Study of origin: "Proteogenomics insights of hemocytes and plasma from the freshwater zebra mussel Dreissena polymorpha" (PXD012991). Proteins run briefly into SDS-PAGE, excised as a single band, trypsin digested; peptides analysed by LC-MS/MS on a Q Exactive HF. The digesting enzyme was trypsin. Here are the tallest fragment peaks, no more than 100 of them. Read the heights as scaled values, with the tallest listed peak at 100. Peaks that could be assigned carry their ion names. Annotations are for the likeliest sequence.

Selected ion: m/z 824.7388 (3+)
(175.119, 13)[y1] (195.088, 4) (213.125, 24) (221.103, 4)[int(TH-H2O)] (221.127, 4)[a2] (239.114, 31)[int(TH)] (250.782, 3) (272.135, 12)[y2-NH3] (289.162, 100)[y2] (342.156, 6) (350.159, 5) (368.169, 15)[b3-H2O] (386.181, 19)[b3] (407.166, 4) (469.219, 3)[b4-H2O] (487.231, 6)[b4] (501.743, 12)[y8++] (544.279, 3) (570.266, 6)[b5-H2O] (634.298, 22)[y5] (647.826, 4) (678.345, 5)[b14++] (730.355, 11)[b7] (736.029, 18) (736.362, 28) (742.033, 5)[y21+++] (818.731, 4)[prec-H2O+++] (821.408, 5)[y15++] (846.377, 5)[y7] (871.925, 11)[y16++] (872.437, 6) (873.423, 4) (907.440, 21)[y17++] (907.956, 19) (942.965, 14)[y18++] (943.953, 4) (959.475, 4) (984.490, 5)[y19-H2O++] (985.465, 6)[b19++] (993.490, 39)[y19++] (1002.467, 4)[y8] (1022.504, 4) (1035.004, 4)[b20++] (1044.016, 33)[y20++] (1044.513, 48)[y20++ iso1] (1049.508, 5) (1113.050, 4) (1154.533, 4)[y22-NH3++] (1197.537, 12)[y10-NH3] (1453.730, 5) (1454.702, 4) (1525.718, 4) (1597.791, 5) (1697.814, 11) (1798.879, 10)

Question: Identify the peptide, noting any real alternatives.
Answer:
* FTHTTAATTAAALPDRPDMVDNR (99%)